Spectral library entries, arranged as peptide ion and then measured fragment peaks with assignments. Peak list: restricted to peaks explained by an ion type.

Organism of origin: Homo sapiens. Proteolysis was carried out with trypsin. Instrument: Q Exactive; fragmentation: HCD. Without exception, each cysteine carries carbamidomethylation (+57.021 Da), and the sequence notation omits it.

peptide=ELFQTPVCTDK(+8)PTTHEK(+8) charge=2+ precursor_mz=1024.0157
[101.07:15] Imm-Q
[102.05:10] a1
[110.07:19] Imm-H
[120.08:100] Imm-F
[137.12:27] y1-18
[169.13:14] internal-PV-28
[197.13:13] internal-PV
[212.10:19] internal-QT-18
[215.14:50] a2
[225.12:10] b2-18
[230.11:19] internal-QT
[243.13:58] b2
[266.16:11] y2-18
[267.11:12] internal-HE
[276.13:64] internal-FQ
[359.17:13] internal-FQT-18
[377.18:24] internal-FQT
[389.22:12] internal-LFQ
[390.20:16] b3
[421.23:17] y3
[518.26:13] b4
[573.23:11] internal-PVCTD
[601.29:17] b5-18
[619.30:16] b5
[702.36:12] y6-18
[714.86:37] y12^2
[720.37:58] y6
[765.38:17] y13^2
[856.48:31] y7
[1072.55:14] y9
[1232.59:21] y10
[1428.71:88] y12
[1529.76:25] y13
Probability correct: 0.90

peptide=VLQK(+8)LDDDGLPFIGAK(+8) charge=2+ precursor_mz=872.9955
[101.07:63] Imm-Q
[120.08:11] Imm-F
[137.12:64] y1-18
[155.13:29] y1
[185.16:46] a2
[213.16:30] b2
[217.13:31] internal-PF-28
[226.16:13] y2
[242.15:25] internal-LQ
[245.13:31] internal-PF
[265.17:15] y3-18
[283.18:70] y3
[341.22:24] b3
[378.26:12] y4-18
[396.27:32] y4
[415.23:7] internal-GLPF
[486.27:6] internal-PFIGA
[543.34:7] y5
[572.40:9] b5-18
[590.41:19] b5
[640.39:100] y6
[702.89:11] y13^2
[703.39:14] y13^2+i
[757.91:9] y14-18^2
[758.41:15] y14-17^2
[810.49:23] y8
[820.45:6] b7
[925.52:13] y9
[992.51:6] b9
[1040.54:12] y10
[1105.59:15] b10
[1155.57:37] y11
[1268.65:30] y12
[1404.77:14] y13
Probability correct: 0.99